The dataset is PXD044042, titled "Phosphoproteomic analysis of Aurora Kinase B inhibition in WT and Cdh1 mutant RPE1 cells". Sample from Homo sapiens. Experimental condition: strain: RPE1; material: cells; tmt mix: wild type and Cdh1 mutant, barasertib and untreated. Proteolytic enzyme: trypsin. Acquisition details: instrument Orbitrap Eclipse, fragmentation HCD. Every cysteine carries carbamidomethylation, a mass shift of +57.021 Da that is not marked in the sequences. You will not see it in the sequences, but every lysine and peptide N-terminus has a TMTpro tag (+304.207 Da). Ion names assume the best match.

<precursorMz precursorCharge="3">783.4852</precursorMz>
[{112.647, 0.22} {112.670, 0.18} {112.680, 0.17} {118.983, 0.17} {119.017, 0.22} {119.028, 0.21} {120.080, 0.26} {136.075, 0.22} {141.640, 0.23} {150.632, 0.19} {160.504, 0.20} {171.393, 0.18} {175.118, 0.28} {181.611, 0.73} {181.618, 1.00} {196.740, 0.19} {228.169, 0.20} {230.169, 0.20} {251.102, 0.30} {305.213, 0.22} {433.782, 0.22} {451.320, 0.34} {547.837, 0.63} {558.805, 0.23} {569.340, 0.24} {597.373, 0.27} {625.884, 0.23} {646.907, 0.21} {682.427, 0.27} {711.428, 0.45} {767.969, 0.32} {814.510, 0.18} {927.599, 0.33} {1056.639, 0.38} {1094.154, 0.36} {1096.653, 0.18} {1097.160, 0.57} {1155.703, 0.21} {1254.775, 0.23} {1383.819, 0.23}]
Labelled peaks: {"175.118": "y1+", "305.213": "intact tag", "433.782": "b2++", "547.837": "b4++", "597.373": "b5++", "646.907": "b6++", "711.428": "b7++", "767.969": "b8++", "814.510": "y7+", "927.599": "y8+", "1056.639": "y9+", "1155.703": "y10+", "1254.775": "y11+", "1383.819": "y12+"}
Top hit: KEVEVVEIIQATIIR [99%]
Mods: only the fixed ones; Error: +0.1 ppm; Intensity explained: 36%; Backbone bonds with an ion: 8 of 14; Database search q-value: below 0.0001; From protein: Major vault protein (MVP, Q14764); Residues the ladder does not order: K1-E2, I9-I14